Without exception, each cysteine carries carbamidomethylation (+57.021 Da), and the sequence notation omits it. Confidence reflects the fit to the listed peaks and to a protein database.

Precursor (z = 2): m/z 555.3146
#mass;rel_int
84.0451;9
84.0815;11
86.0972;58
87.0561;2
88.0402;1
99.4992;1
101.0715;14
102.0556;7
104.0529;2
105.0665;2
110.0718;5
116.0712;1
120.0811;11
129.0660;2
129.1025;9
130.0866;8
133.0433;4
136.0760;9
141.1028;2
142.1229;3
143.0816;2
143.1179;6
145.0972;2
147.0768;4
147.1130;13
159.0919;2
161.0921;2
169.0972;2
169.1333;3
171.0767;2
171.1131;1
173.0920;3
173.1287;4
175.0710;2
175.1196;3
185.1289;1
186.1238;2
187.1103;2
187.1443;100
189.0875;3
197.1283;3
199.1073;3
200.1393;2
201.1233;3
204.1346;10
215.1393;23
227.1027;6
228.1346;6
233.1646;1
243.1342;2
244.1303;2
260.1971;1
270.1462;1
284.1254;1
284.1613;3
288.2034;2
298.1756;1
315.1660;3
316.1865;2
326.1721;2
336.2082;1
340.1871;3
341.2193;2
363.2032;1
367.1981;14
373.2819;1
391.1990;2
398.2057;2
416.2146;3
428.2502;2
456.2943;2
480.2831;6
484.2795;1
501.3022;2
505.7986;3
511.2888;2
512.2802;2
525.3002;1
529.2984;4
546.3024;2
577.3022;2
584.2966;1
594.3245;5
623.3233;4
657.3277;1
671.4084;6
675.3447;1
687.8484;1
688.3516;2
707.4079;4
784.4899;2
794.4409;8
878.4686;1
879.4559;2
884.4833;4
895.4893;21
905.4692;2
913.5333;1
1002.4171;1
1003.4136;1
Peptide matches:
* TLTSLNLYGK - very strong
Molecular formula: C50H84N12O16
Calculated mass: 1108.6128 Da
Cleavages seen: 8 of 9
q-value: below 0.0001
Neutral mass: 1108.615 Da
Residues whose order the peaks leave open: T1-L2
Identified fragments:
y1 +K: 147.1130
y2 +G: 204.1346
y3 +Y: 367.1981
y4 +L: 480.2831
y5 +N: 594.3245
y6 +L: 707.4079
y7 +S: 794.4409
y8 +T: 895.4893
b2 +TL: 215.1393
b3 +T: 316.1865
y1-H2O: 129.1025
y1-NH3: 130.0866
y2-H2O: 186.1238
y2-NH3: 187.1103
y5-NH3: 577.3022
y8-NH3: 878.4686
b2-H2O: 197.1283
b3-H2O: 298.1756
a2: 187.1443
int TS-CO: 161.0921
int TS-H2O: 171.0767
int SL-CO: 173.1287
int TS: 189.0875
int LN-CO: 200.1393
int SL: 201.1233
int LN: 228.1346
int SLN: 315.1660
int LNL: 341.2193
int NLY: 391.1990
int TSLN: 416.2146
int SLNL: 428.2502
immonium K-NH3: 84.0815
immonium L/I: 86.0972
immonium N: 87.0561
immonium Y: 136.0760

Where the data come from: Enzymatic digestion was performed using trypsin. Fragmentation method: HCD.